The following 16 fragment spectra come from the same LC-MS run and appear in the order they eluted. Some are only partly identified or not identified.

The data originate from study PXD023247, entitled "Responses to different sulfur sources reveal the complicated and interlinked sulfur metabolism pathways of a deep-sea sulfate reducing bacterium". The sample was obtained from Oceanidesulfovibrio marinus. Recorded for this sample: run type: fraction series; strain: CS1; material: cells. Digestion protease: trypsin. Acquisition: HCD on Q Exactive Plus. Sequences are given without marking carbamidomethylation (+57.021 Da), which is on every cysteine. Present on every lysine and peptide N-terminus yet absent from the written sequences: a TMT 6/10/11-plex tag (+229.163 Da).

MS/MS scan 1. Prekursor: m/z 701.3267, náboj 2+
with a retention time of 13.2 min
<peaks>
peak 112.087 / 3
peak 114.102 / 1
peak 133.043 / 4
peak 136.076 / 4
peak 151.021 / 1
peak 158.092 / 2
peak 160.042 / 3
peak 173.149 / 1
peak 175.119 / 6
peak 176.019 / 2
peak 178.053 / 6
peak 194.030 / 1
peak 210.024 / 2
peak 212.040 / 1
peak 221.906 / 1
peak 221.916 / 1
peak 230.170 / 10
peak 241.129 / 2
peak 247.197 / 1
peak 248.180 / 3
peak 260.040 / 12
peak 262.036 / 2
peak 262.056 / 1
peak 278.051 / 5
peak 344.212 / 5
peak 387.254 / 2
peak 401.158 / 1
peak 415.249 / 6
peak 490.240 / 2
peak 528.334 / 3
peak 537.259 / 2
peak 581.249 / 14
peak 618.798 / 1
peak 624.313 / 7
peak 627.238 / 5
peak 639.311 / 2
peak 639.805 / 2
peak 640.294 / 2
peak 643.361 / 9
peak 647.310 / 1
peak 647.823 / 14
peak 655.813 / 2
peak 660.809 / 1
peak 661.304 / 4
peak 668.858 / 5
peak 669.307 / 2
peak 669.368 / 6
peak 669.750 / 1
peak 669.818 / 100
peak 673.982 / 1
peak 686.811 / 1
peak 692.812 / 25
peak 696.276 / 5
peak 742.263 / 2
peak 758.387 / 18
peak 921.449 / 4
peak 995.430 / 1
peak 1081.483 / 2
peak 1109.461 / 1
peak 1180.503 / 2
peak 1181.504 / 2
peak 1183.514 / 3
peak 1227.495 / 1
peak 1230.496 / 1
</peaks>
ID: none found

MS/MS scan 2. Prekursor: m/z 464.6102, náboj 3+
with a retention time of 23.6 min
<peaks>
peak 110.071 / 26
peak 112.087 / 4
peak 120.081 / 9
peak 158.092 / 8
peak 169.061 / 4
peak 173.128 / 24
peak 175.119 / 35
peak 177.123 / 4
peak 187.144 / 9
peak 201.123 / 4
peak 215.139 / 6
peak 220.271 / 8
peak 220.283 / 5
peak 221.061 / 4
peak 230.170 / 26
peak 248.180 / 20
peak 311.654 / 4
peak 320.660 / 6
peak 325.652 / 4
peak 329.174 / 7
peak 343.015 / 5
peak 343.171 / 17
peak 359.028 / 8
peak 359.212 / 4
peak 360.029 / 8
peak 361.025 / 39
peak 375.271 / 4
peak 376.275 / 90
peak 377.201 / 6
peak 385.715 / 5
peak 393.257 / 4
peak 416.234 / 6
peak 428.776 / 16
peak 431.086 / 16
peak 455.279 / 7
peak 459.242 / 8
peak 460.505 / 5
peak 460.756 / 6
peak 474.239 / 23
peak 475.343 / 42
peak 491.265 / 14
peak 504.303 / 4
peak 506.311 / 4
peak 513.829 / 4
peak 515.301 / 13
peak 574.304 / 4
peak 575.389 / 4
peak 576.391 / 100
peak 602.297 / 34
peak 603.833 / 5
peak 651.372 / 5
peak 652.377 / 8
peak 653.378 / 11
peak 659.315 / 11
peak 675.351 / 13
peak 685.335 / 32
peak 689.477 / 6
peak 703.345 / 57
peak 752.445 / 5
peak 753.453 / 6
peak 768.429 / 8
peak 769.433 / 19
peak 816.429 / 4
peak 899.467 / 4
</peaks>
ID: EDQTITVK (99%)
Cleavages seen: 7 of 7
Assignments: {"int. TV-CO": 173.128, "int. TI-CO": 187.144, "int. TV": 201.123, "int. TI": 215.139, "tag ion": 230.170, "b_1": 359.212, "y_1": 376.275, "b_2": 474.239, "y_2": 475.343, "a_3": 574.304, "y_3": 576.391, "b_3": 602.297, "a_4": 675.351, "b_4-H2O": 685.335, "y_4": 689.477, "b_4": 703.345, "b_5": 816.429, "b_6-H2O": 899.467}

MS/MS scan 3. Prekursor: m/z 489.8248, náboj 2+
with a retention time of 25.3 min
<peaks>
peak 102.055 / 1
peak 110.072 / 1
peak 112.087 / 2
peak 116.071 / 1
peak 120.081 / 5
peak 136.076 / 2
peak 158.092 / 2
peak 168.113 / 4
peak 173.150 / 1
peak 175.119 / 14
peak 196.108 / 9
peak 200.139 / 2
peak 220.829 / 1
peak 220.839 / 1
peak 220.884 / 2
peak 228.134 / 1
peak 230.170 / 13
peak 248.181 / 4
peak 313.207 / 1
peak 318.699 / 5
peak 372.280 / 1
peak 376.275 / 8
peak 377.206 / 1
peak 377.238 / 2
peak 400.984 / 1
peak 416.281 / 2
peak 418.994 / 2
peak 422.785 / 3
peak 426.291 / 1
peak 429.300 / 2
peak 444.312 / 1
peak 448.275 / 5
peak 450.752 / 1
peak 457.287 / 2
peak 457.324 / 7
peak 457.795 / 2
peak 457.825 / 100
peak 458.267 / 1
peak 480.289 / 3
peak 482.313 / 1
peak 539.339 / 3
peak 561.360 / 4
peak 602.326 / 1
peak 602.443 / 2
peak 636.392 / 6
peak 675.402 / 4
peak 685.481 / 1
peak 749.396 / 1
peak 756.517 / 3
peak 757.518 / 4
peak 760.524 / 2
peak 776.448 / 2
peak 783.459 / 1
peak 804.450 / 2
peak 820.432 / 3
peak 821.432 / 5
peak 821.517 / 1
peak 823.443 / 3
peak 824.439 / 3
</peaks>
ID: no reliable match

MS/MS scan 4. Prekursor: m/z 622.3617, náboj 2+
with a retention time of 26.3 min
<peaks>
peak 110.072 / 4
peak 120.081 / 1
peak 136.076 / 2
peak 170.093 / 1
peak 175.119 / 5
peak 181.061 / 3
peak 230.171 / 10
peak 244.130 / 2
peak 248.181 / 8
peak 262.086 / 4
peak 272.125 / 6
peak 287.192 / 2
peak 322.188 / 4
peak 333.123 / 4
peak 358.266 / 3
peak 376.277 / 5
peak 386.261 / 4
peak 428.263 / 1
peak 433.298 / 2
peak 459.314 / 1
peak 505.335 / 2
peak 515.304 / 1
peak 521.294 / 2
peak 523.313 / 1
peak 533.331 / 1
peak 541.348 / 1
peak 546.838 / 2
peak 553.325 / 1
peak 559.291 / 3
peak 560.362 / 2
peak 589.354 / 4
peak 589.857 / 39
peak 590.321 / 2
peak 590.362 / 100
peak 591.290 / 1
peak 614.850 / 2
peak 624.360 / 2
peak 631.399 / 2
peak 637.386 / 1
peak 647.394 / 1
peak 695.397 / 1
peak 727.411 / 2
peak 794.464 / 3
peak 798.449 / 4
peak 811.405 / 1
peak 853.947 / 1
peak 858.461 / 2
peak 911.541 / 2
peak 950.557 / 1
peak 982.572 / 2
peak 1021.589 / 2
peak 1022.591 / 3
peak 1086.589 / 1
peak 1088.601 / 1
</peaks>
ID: GVFSTM[Oxidation]K (90%)
Cleavages seen: 6 of 6
Assignments: {"immonium F": 120.081, "tag ion": 230.171, "b_1": 287.192, "a_2": 358.266, "y_1": 376.277, "b_2": 386.261, "y_2-CH4SO": 459.314, "a_3": 505.335, "y_2": 523.313, "b_3": 533.331, "y_3-CH4SO": 560.362, "p-CH4SO++": 590.362, "y_3": 624.360, "y_4-CH4SO": 647.394, "y_5-CH4SO": 794.464, "y_5": 858.461}

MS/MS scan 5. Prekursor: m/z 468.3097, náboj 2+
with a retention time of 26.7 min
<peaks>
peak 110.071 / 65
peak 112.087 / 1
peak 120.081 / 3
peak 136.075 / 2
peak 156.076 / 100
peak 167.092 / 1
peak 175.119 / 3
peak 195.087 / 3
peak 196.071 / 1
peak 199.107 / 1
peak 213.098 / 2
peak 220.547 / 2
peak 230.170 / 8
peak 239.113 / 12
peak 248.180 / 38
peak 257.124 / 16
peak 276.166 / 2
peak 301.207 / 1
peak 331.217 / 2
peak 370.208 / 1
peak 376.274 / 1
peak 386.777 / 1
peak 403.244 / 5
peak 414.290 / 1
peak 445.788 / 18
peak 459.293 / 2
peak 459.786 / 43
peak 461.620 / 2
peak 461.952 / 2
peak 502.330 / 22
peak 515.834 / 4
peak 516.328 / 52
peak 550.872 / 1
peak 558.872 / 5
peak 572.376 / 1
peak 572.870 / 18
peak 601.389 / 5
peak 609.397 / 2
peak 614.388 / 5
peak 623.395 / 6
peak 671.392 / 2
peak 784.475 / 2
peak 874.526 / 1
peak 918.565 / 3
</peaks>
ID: unknown

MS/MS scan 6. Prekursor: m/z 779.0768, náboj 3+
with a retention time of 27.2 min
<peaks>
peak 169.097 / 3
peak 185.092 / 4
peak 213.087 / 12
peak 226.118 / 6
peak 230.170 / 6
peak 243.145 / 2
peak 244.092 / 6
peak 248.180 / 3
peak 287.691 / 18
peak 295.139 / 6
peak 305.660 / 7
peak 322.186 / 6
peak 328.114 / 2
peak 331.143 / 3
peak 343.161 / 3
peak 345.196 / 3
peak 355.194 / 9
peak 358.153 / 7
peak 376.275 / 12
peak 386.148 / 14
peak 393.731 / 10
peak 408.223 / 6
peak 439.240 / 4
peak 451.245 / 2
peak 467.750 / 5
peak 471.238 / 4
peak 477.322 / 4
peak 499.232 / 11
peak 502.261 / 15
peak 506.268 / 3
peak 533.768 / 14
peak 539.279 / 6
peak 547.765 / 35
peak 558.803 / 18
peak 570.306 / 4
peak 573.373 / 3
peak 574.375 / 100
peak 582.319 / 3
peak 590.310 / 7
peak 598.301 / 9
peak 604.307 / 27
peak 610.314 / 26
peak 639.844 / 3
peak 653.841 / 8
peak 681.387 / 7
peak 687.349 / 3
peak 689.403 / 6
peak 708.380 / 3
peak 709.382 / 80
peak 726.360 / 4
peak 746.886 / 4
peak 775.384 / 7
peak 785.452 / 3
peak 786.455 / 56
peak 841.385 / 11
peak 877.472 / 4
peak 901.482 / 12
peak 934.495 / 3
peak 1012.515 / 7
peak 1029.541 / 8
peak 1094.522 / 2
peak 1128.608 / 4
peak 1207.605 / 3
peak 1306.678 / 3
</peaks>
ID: DGHAVPAGCLVQDPDPTK (99%)
Cleavages seen: 15 of 17
Assignments: {"int. PA": 169.097, "int. DP-CO": 185.092, "int. DP": 213.087, "int. PAG": 226.118, "tag ion": 230.170, "int. QD": 244.092, "y_3++": 287.691, "b_4++": 305.660, "int. DPD": 328.114, "int. GCL": 331.143, "int. VQD": 343.161, "b_1": 345.196, "b_5++": 355.194, "y_1": 376.275, "int. PAGC": 386.148, "y_5++": 393.731, "b_7++": 439.240, "y_6++": 451.245, "b_8++": 467.750, "y_2": 477.322, "int. PAGCL": 499.232, "y_7-H2O++": 506.268, "b_3": 539.279, "b_9++": 547.765, "y_3": 574.375, "a_4": 582.319, "int. PAGCLV": 598.301, "b_10++": 604.307, "b_4": 610.314, "b_11++": 653.841, "a_5": 681.387, "y_4": 689.403, "b_5": 709.382, "b_13++": 775.384, "y_5": 786.455, "b_7": 877.472, "y_6": 901.482, "b_8": 934.495, "y_7-NH3": 1012.515, "y_7": 1029.541, "b_9": 1094.522, "y_8": 1128.608, "b_10": 1207.605, "b_11": 1306.678}

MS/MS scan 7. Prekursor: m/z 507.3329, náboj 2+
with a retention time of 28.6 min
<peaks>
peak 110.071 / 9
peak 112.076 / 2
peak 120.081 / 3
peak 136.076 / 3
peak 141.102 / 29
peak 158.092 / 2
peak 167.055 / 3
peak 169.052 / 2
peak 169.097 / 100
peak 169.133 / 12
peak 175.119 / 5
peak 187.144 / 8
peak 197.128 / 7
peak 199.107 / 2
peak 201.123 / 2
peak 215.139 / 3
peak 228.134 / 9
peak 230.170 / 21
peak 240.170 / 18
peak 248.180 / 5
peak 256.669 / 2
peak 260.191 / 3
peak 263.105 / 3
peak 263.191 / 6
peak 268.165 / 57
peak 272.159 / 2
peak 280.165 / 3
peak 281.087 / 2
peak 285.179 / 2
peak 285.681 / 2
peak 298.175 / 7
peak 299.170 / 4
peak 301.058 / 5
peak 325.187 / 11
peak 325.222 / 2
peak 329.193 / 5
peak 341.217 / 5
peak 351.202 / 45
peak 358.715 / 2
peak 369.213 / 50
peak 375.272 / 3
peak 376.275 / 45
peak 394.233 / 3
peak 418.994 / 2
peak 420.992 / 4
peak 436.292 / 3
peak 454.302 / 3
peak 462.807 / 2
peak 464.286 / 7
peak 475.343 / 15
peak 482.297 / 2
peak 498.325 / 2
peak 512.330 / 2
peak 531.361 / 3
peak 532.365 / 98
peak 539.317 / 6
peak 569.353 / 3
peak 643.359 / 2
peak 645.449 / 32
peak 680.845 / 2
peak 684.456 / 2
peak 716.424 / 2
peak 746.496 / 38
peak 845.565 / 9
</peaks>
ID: unknown

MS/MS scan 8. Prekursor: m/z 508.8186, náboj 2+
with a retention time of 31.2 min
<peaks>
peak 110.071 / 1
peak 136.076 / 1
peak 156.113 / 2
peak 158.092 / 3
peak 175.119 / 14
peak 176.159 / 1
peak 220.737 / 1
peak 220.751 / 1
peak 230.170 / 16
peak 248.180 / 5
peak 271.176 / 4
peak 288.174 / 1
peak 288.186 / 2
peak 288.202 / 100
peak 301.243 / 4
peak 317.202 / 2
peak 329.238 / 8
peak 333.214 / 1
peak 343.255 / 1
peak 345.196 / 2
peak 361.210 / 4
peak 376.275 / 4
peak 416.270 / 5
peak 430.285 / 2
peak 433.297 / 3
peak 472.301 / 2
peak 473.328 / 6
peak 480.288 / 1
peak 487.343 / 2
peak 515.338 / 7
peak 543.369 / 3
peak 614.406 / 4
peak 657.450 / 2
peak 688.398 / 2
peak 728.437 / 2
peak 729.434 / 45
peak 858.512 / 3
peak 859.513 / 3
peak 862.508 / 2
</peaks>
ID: VSVVDLR (85%)
Cleavages seen: 6 of 6
Assignments: {"y_1-NH3": 158.092, "y_1": 175.119, "tag ion": 230.170, "y_2-NH3": 271.176, "y_2": 288.202, "a_1": 301.243, "b_1": 329.238, "b_2": 416.270, "a_3": 487.343, "b_3": 515.338, "b_4": 614.406, "y_6": 688.398, "b_5": 729.434}

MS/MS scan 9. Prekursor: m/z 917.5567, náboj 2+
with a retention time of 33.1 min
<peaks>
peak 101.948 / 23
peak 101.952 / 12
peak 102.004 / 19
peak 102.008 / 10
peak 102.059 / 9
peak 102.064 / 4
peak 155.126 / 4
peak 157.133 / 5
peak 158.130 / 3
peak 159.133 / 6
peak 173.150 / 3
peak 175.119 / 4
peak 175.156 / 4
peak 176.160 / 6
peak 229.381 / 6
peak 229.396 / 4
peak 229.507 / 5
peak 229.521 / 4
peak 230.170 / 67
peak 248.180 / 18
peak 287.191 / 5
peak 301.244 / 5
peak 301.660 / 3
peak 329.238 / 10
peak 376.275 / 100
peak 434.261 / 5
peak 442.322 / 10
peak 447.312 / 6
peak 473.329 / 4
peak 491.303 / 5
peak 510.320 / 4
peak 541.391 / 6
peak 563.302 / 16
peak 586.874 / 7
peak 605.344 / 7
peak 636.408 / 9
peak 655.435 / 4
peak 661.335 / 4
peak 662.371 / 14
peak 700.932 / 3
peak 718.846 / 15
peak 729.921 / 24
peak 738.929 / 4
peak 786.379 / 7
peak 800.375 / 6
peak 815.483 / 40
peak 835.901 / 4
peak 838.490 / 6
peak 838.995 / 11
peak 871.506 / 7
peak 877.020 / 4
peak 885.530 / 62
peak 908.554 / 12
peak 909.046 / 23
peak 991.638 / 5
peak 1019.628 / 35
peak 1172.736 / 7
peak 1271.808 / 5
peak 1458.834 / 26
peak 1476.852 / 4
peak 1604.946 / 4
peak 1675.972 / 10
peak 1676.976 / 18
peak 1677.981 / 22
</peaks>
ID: GFEVKPLNDK (99%)
Cleavages seen: 8 of 9
Assignments: {"tag ion": 230.170, "b_1": 287.191, "y_1": 376.275, "b_2": 434.261, "y_2": 491.303, "b_5++": 510.320, "b_3": 563.302, "y_6++": 586.874, "y_3": 605.344, "y_7++": 636.408, "b_4": 662.371, "y_8++": 700.932, "b_9++": 729.921, "y_5": 815.483, "p-H2O++": 908.554, "p-NH3++": 909.046, "a_5": 991.638, "b_5": 1019.628, "y_6": 1172.736, "y_7": 1271.808, "b_9": 1458.834}

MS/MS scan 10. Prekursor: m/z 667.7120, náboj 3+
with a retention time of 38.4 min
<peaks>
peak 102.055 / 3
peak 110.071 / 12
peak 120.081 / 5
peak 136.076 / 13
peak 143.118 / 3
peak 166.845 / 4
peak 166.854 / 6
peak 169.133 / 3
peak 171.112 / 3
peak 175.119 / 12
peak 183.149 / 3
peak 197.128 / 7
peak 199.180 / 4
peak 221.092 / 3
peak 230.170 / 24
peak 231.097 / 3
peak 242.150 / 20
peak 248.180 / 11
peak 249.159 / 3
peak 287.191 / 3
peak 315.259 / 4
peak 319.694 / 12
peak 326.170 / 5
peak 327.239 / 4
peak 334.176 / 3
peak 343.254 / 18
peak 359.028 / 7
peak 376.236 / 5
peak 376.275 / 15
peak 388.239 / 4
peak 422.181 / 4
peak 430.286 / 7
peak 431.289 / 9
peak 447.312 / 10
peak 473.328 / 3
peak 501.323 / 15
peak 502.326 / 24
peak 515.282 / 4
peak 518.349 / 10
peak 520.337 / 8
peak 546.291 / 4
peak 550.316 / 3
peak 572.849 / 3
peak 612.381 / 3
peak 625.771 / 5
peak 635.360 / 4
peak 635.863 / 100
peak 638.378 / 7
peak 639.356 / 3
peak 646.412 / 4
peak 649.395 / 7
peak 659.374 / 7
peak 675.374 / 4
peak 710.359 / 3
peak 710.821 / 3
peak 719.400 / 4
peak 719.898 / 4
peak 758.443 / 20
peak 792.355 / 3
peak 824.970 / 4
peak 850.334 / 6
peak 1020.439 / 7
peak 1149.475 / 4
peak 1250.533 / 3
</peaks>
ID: ANMLVPVENSAQAAK (90%)
Cleavages seen: 7 of 14
Assignments: {"immonium E": 102.055, "tag ion": 230.170, "y_1": 376.275, "y_2-NH3": 430.286, "y_2": 447.312, "y_3-NH3": 501.323, "y_8-H2O++": 515.282, "y_3": 518.349, "b_3": 546.291, "y_4": 646.412, "b_4": 659.374, "b_5": 758.443}

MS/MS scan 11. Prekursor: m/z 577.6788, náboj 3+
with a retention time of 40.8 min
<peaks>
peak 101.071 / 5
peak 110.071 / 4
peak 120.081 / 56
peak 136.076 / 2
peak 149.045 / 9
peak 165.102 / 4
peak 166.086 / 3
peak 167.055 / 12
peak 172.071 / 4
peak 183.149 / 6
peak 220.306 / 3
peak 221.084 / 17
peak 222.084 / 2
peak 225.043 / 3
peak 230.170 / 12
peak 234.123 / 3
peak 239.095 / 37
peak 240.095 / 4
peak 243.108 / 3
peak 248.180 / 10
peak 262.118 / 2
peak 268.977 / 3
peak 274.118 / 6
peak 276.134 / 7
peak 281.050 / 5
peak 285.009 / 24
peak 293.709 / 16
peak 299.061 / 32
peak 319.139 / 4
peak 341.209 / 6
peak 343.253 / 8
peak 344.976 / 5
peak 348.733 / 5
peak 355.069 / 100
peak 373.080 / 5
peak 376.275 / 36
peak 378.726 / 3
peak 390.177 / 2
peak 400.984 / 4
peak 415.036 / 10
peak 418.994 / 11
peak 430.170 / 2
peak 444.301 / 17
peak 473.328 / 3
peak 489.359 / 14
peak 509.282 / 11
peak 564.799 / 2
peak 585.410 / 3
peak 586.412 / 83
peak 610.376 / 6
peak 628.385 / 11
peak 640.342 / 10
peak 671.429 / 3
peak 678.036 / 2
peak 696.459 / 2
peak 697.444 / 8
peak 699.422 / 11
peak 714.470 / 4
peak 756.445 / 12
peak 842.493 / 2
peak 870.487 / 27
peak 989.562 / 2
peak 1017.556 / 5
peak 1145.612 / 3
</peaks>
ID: LTPSAGNFQPLK (99%)
Cleavages seen: 10 of 11
Assignments: {"immonium Q": 101.071, "immonium F": 120.081, "int. GN": 172.071, "tag ion": 230.170, "int. NF-CO": 234.123, "int. AGN": 243.108, "int. NF": 262.118, "int. FQ": 276.134, "y_3++": 293.709, "int. GNF": 319.139, "b_1": 343.253, "y_1": 376.275, "int. NFQ": 390.177, "b_2": 444.301, "y_2": 489.359, "y_3": 586.412, "b_4-H2O": 610.376, "b_4": 628.385, "a_5": 671.429, "y_4-H2O": 696.459, "y_4-NH3": 697.444, "b_5": 699.422, "y_4": 714.470, "b_6": 756.445, "a_7": 842.493, "b_7": 870.487, "a_8": 989.562, "b_8": 1017.556, "b_9": 1145.612}

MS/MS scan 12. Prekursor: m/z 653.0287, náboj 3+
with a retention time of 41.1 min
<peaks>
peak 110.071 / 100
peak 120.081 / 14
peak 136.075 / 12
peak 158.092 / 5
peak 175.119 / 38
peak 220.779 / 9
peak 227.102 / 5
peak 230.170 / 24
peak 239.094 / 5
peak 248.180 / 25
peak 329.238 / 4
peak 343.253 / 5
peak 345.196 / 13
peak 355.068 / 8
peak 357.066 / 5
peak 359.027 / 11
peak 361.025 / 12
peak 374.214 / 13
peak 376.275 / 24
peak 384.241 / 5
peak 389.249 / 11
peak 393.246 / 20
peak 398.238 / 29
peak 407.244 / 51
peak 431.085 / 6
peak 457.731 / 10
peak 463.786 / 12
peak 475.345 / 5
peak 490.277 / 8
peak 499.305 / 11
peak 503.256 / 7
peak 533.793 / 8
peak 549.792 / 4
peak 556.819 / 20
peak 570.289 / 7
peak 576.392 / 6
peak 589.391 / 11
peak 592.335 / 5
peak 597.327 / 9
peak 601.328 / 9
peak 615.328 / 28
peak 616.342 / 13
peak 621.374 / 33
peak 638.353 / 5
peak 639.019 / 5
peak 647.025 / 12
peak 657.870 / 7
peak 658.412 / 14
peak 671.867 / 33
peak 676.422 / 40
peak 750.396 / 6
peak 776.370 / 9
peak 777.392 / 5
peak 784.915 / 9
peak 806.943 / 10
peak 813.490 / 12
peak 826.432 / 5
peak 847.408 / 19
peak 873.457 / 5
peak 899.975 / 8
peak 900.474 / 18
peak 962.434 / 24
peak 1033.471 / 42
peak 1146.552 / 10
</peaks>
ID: unassigned
Several fragments fit a peptide of similar m/z: LFVSHIADACLEGAAR, 3+, precursor 653.68. Ions: y_1 175.119, y_4 374.214, y_5 503.256, b_3 589.391, y_6 616.342, b_4 676.422, y_7 776.370, y_8 847.408, y_9 962.434, y_10 1033.471, y_11 1146.552

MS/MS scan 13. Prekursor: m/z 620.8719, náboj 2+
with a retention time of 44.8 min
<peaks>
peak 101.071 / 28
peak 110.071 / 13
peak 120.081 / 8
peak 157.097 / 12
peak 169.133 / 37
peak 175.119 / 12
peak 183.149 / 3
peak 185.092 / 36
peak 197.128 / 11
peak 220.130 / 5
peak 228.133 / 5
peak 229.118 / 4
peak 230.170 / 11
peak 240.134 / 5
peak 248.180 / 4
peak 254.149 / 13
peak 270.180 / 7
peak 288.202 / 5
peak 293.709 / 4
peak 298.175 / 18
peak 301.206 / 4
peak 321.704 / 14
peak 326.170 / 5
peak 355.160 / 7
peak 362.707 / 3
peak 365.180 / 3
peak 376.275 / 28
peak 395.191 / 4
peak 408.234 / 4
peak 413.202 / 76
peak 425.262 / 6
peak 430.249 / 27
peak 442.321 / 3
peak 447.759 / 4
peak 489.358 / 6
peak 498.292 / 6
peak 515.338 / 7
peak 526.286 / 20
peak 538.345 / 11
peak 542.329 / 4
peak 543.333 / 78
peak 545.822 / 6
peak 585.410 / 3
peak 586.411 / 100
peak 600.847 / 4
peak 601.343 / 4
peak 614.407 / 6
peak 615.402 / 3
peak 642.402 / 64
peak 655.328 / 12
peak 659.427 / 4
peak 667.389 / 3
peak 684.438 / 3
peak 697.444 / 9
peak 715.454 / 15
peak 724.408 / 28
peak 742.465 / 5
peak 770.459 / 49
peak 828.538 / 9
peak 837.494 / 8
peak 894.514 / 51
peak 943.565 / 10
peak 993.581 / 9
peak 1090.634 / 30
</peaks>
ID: no peptide assigned

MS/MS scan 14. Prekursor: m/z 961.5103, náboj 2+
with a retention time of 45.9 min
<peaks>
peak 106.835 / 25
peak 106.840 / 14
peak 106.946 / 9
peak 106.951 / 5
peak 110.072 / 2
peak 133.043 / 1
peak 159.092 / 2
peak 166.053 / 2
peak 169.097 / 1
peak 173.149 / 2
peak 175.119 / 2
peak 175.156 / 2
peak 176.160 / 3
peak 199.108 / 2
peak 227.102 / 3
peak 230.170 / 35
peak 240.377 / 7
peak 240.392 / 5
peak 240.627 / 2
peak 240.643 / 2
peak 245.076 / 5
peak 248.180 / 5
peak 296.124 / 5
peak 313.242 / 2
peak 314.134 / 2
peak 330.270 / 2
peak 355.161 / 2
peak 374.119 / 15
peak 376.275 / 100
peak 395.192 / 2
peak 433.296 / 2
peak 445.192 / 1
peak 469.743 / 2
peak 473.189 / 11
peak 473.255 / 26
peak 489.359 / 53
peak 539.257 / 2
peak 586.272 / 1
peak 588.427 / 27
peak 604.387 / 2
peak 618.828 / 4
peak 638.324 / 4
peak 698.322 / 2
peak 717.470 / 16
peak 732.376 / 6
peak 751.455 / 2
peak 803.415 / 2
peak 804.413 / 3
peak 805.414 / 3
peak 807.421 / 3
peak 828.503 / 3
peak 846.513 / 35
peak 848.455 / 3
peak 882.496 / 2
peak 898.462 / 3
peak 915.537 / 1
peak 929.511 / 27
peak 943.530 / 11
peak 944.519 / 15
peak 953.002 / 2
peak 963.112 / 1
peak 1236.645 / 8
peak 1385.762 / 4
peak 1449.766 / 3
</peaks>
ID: GADPNTLM[Oxidation]AEIMGK (45%); or GADPNTLMAEIM[Oxidation]GK (10%)
Localization is not certain.
Assignments, taking the likeliest candidate: {"tag ion": 230.170, "y_1": 376.275, "y_2": 433.296, "b_3": 473.255, "p-CH4SO++": 929.511, "p-NH3++": 953.002, "y_11-CH4SO": 1385.762, "y_11": 1449.766}

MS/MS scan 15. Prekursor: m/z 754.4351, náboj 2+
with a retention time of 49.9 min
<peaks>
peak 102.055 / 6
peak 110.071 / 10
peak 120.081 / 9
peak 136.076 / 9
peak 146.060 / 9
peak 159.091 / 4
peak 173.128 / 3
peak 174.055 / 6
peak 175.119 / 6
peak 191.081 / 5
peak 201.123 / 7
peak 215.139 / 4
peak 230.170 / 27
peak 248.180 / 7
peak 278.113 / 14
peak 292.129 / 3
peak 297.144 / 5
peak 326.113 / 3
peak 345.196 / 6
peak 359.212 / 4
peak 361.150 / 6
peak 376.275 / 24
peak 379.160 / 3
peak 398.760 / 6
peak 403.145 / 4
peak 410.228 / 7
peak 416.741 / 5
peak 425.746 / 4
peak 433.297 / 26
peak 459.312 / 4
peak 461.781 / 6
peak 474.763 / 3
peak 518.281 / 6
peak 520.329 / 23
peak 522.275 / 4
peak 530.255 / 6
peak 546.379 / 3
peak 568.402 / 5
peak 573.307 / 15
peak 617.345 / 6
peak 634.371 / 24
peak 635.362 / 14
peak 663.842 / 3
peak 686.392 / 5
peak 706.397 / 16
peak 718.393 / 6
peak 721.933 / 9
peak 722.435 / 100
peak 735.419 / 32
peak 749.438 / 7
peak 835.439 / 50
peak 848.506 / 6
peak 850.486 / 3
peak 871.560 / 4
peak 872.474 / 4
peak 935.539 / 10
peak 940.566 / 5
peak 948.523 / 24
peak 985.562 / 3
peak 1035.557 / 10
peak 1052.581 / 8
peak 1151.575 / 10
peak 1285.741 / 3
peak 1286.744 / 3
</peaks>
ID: DIDIWLM[Oxidation]K (85%)
Cleavages seen: 6 of 7
Assignments: {"immonium W": 159.091, "tag ion": 230.170, "b_1": 345.196, "y_1": 376.275, "y_2-CH4SO": 459.312, "b_3": 573.307, "b_4": 686.392, "p-CH4SO++": 722.435, "y_5-CH4SO": 871.560, "b_5": 872.474, "b_6": 985.562}

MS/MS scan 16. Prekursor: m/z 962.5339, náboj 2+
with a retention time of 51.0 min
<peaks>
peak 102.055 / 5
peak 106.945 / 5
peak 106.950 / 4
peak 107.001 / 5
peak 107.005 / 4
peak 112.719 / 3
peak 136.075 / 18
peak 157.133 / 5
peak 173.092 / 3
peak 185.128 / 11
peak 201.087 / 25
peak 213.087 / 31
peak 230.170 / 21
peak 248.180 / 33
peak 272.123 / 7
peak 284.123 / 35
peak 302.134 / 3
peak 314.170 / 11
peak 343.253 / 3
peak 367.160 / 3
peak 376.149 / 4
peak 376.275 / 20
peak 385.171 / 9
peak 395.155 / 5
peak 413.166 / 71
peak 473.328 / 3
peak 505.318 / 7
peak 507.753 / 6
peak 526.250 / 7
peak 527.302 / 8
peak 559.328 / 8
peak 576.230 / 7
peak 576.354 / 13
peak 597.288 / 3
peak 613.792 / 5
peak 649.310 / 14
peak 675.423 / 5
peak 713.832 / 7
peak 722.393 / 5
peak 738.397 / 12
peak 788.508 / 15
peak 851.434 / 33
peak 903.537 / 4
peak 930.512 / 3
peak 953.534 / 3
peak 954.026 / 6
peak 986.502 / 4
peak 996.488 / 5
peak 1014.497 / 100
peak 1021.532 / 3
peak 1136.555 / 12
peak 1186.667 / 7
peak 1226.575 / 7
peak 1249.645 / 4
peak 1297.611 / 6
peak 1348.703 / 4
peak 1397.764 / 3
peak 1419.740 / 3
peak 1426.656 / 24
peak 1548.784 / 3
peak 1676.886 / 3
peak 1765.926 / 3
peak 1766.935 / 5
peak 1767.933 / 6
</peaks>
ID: unassigned